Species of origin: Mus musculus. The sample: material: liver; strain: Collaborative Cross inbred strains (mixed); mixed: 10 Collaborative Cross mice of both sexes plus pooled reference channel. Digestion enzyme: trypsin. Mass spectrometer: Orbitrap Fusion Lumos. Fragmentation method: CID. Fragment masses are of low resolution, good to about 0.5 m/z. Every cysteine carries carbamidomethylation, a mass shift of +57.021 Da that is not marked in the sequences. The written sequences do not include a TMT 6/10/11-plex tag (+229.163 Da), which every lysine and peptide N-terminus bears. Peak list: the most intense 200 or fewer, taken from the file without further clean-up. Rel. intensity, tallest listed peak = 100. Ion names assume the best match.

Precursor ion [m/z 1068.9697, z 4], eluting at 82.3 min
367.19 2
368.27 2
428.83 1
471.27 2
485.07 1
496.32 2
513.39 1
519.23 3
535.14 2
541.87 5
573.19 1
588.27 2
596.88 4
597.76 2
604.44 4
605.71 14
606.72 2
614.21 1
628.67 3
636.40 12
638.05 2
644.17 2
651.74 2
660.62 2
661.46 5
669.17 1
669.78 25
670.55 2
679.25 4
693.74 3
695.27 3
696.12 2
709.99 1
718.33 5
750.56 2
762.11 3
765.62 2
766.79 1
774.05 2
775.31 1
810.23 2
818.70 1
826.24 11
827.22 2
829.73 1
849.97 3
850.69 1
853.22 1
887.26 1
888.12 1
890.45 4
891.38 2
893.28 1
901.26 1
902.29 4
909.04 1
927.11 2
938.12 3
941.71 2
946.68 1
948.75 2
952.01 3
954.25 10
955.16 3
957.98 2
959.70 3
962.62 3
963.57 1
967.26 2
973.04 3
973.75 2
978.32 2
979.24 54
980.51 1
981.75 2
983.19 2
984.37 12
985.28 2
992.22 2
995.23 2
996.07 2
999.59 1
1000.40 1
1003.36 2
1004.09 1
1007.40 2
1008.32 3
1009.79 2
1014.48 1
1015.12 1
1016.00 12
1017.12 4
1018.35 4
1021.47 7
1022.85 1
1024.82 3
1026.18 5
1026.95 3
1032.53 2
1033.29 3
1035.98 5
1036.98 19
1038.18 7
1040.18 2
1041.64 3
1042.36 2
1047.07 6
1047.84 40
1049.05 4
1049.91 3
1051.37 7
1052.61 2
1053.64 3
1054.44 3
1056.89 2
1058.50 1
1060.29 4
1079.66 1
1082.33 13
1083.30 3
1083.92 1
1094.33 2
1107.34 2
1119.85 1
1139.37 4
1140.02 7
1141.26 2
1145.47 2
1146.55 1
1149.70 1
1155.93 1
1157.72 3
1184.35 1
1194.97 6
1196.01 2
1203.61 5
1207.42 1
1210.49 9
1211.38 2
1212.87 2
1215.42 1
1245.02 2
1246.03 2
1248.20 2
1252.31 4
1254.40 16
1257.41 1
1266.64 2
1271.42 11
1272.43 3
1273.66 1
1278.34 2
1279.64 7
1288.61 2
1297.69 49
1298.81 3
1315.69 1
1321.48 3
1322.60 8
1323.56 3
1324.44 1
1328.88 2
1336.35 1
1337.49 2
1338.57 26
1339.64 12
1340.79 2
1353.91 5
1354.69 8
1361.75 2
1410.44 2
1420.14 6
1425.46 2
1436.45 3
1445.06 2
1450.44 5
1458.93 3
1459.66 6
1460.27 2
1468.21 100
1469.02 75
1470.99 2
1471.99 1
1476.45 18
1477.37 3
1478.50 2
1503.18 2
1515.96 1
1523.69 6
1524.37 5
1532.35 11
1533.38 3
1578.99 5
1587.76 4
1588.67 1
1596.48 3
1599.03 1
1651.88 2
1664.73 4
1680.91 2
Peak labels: 1271.42 [y10]; 636.40 [y10++]; 1008.32 [y17++]; 1139.37 [y19++ +DF]; 1297.69 [y22++ +STQ]; 1468.21 [y25++ +PML]; 979.24 [y25+++]; 1532.35 [y26++ +Q]; 519.23 [b3 +GTM]; 679.25 [b4 +C]; 954.25 [b6 +M(+15.99)Q]; 1082.33 [b7 +Q]; 1210.49 [b8 +Q]; 605.71 [b8++]; 1338.57 [b9 +Q]; 669.78 [b9++]; 1321.48 [b9-NH3]; 826.24 [y6 or b5]; 1016.00 [y26-H2O+++ or y26-NH3+++]; 1254.40 [y10-NH3 or y21++]; 955.16 [b6 iso1]; 1083.30 [b7 iso1]; 1211.38 [b8 iso1]; 1272.43 [y10 iso1]; 1339.64 [b9 iso1]
Best match: GTMCM(+15.99)QQQQPMLSTQDFNMAAEIDPM(+15.99)NSDVYHHR
How sure: 70%
Next best: GTM(+15.99)CMQQQQPMLSTQDFNMAAEIDPM(+15.99)NSDVYHHR (15%)
Observed mass: 4271.850 Da